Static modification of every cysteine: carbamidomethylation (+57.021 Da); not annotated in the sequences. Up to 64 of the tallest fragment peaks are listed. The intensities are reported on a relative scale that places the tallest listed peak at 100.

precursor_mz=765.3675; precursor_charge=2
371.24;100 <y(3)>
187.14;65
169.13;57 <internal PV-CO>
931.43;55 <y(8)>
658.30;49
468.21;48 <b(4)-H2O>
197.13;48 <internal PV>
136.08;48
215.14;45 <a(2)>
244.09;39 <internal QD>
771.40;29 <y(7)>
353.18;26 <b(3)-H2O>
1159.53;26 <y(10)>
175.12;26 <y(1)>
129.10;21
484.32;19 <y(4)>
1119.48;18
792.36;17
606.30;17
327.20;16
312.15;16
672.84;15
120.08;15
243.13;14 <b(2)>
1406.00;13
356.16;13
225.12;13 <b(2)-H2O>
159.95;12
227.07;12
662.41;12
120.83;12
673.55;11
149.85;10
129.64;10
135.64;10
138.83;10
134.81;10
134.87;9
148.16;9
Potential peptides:
* ELQDLCGDDIPVR (0.99)
Chemical formula: C63H104N18O24S | Monoisotopic mass: 1528.7192 Da | Share of listed intensity explained: 55% | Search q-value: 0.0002 | Source protein: Nucleoside phosphorylase domain-containing protein (TRIADDRAFT_31186, B3S8H0) | Protein positions: 175-187 | Order not fixed by the main ion series: E1-L2, D4-L5, G7-D9, P11-V12

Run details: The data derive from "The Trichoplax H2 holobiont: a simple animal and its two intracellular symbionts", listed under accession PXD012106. Sampled organism(s): Trichoplax sp. H2. Experimental condition: material: whole animals. The proteins had been digested by trypsin. Instrument: Q Exactive (fragmentation by HCD).